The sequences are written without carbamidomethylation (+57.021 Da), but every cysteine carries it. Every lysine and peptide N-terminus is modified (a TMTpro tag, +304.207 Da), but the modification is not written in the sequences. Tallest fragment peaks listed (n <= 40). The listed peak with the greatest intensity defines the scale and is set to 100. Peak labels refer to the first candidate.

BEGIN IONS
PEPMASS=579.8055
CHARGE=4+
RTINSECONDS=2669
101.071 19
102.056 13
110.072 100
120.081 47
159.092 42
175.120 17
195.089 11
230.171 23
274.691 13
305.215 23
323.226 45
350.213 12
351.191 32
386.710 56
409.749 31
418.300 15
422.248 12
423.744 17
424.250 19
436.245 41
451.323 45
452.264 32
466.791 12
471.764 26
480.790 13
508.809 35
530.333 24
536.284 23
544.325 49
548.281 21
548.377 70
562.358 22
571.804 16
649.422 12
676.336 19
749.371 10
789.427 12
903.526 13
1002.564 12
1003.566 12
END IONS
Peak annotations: 110.072 imm H, 386.710 b4++, 159.092 imm W, 436.245 b5++, 351.191 b3++, 471.764 b6++, 305.215 cleaved tag, 536.284 b7++, 548.281 y6, 676.336 y7, 101.071 imm Q, 175.120 y1, 571.804 b8++, 102.056 imm E, 789.427 y8
Candidate: HMQAVAEAWAQLQGSSAAR - very high
Calculated mass: 2315.1765 Da | Cleavages seen: 10 of 18 | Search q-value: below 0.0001 | From protein: Spectrin beta chain (Sptbn2, Q68FG2) | Organism: Mus musculus | Observed mass: 2315.193 Da | Order taken from the database: H1-Q3, W9-Q11, G14-A18

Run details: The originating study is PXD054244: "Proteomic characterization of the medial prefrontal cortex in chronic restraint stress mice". Organism of origin: Mus musculus. Conditions of this sample: material: medial prefrontal cortex. Cleaved with trypsin. Instrument = Orbitrap Fusion Lumos.